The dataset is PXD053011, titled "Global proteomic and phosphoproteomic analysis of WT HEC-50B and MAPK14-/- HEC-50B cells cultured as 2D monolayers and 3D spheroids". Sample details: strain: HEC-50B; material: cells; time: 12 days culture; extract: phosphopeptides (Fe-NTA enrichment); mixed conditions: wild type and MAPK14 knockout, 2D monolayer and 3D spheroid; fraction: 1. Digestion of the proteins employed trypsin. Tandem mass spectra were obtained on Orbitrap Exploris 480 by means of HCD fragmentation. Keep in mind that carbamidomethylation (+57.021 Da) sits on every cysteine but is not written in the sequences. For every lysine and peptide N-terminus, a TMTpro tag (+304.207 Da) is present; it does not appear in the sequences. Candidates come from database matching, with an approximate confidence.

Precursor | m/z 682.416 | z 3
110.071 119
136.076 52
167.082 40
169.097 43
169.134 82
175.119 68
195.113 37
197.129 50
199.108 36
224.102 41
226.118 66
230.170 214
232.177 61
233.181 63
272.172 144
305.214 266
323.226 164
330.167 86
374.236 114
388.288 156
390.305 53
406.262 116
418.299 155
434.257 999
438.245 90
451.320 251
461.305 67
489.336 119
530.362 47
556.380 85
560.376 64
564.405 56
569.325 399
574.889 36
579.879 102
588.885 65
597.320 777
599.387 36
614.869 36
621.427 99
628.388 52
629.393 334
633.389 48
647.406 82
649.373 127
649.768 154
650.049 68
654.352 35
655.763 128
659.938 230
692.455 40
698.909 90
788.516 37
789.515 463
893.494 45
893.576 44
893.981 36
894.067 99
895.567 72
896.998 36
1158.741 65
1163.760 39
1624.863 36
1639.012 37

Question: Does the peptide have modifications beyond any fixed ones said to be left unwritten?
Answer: Reportable modification: yes; phosphorylation on S4.

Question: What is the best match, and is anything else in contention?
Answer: LAAS[Phospho]PKPAGLK (0.99)

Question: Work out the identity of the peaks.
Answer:
226.118  int. PAG
305.214  tag ion
390.305  a1
418.299  b1
451.320  y1
489.336  b2
560.376  b3
564.405  y2
579.879  b6-H3PO4++
621.427  y3
629.393  b4-H3PO4
659.938  y7++
789.515  y5
1158.741  b6-H3PO4

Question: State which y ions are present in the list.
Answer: y1, y2, y3, y5 and y7.